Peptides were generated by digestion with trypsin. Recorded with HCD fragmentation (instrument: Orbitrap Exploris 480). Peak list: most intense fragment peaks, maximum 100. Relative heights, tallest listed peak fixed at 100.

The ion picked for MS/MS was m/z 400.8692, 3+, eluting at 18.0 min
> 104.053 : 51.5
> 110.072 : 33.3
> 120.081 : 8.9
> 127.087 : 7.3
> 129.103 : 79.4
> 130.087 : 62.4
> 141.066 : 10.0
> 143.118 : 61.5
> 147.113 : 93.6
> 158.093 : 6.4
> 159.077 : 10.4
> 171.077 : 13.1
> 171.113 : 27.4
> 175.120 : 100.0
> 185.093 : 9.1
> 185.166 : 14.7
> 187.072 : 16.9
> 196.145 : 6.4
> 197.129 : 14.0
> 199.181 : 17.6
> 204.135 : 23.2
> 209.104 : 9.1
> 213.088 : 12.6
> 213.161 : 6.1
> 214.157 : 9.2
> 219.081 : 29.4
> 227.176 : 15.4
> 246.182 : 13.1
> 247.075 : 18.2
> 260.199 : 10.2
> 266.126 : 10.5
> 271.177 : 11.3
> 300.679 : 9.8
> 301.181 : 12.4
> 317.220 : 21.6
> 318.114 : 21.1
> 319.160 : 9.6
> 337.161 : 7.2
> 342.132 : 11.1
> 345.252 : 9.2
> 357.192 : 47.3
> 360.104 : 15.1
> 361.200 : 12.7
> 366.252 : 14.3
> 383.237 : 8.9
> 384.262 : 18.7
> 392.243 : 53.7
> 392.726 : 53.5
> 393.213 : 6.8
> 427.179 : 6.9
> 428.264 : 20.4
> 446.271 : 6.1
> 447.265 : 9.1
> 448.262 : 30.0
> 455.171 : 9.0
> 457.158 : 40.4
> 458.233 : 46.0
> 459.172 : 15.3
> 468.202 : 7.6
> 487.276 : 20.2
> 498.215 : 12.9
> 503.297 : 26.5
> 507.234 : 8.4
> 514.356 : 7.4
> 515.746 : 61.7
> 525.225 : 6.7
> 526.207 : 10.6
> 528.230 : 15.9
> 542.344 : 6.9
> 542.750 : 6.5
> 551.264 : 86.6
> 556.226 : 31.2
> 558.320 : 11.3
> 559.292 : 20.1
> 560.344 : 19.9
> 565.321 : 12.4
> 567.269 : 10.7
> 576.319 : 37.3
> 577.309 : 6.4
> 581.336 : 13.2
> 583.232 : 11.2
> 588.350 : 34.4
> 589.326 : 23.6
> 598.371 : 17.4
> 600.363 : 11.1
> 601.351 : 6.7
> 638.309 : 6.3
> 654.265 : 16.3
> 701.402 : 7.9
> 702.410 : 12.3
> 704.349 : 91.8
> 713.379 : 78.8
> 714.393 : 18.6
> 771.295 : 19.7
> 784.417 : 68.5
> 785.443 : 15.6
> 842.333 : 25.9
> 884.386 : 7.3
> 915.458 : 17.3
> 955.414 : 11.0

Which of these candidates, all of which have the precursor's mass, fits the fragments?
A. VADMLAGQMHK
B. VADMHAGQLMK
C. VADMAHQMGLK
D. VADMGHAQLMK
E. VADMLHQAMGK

VADMAHQMGLK, listed as C. Counting the matched b and y ions gives 7 for A, 8 for B, 14 for C, 7 for D and 8 for E.

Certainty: 99%
Assigned peaks: [(104.053, "immonium M"), (110.072, "immonium H"), (129.103, "y1-H2O+"), (130.087, "y1-NH3+"), (143.118, "a2+"), (147.113, "y1+"), (171.113, "b2+"), (260.199, "y2+"), (317.220, "y3+"), (318.114, "int ADM"), (337.161, "int AHQ"), (357.192, "y6++"), (448.262, "y4+"), (455.171, "int DMAH"), (458.233, "y8++"), (468.202, "int MAHQ"), (507.234, "y9-NH3++"), (515.746, "y9++"), (542.750, "y10-NH3++"), (551.264, "y10++"), (559.292, "y5-NH3+"), (576.319, "y5+"), (713.379, "y6+"), (784.417, "y7+"), (884.386, "b8+"), (915.458, "y8+")]
Apparently also in the isolation window: RLSALGPGGLTR/3 at m/z 399.91, with y1+ 175.120, b4+ 428.264, y4+ 446.271, y5+ 503.297, b6+ 598.371